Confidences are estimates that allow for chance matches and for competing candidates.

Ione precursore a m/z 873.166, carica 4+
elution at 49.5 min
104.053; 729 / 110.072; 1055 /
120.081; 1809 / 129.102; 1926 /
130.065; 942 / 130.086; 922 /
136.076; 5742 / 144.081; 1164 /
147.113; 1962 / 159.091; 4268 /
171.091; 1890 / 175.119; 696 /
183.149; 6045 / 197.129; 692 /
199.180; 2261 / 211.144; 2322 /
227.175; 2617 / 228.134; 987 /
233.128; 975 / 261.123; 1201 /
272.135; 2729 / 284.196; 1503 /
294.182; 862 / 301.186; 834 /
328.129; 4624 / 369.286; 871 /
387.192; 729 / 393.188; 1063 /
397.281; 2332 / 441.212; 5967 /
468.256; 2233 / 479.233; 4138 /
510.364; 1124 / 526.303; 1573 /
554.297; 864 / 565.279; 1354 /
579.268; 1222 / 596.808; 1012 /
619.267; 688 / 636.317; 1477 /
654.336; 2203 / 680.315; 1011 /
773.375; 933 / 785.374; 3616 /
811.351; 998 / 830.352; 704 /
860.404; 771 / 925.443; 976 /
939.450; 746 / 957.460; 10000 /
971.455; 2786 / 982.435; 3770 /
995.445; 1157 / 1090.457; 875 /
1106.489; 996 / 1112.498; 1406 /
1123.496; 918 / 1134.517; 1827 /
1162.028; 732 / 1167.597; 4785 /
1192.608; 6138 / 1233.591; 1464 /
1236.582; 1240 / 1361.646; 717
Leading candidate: RDPVWMWYVQDEKDDPYVPIP(+15.99)AHAWTMK [0.55]; else RDPVWMWYVQDEKDDPYVPIPAH(+15.99)AWTMK [0.25]; else RDPVWMWYVQDEKDDPYVPIPAHAWTM(+15.99)K [0.15]
Source protein: Large ribosomal subunit protein uL3c (PCOR1329_LOCUS39366, A0ABN9TJ99)
Location: 229-256
Matched peaks (best match):
104.053; 729 "imm(M)" / 110.072; 1055 "imm(H)" /
120.081; 1809 "?" / 129.102; 1926 "y1-H2O" /
130.065; 942 "?" / 130.086; 922 "y1-NH3" /
136.076; 5742 "imm(Y)" / 144.081; 1164 "?" /
147.113; 1962 "y1" / 159.091; 4268 "imm(W)" /
171.091; 1890 "?" / 175.119; 696 "?" /
183.149; 6045 "internal PI-CO" / 197.129; 692 "internal PV" /
199.180; 2261 "?" / 211.144; 2322 "internal PI" /
227.175; 2617 "?" / 228.134; 987 "internal VQ" /
233.128; 975 "?" / 261.123; 1201 "y2-NH3" /
272.135; 2729 "b2" / 284.196; 1503 "?" /
294.182; 862 "?" / 301.186; 834 "?" /
328.129; 4624 "?" / 369.286; 871 "?" /
387.192; 729 "y6++" / 393.188; 1063 "b6++" /
397.281; 2332 "?" / 441.212; 5967 "?" /
468.256; 2233 "b4" / 479.233; 4138 "y8++" /
510.364; 1124 "?" / 526.303; 1573 "?" /
554.297; 864 "?" / 565.279; 1354 "y4" /
579.268; 1222 "internal P(+15.99)AHAW" / 596.808; 1012 "?" /
619.267; 688 "?" / 636.317; 1477 "y5" /
654.336; 2203 "b5" / 680.315; 1011 "internal P(+15.99)AHAWT" /
773.375; 933 "y6" / 785.374; 3616 "b6" /
811.351; 998 "?" / 830.352; 704 "?" /
860.404; 771 "?" / 925.443; 976 "?" /
939.450; 746 "y8-H2O" / 957.460; 10000 "y8" /
971.455; 2786 "b7" / 982.435; 3770 "b15++" /
995.445; 1157 "?" / 1090.457; 875 "?" /
1106.489; 996 "?" / 1112.498; 1406 "b17++" /
1123.496; 918 "?" / 1134.517; 1827 "b8" /
1162.028; 732 "b18++" / 1167.597; 4785 "y10" /
1192.608; 6138 "?" / 1233.591; 1464 "b9" /
1236.582; 1240 "?" / 1361.646; 717 "b10"
Probably mixed in: ILLGLLQNAESNADFK (2+, m/z 873.47): b2 227.18, y2 294.18, b4 397.28, b5 510.36, y9 995.45, y10 1123.50, y11 1236.58

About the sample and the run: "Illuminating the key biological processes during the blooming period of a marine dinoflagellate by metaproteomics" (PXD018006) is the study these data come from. The sample under study is from Prorocentrum donghaiense. Conditions of this sample: material: cells (field phytoplankton); setting: coastal sea, dinoflagellate bloom area; extract: tryptic peptides, high-pH reversed-phase fraction. Digestion was done with trypsin. Spectra were acquired by HCD fragmentation; the instrument was Q Exactive HF.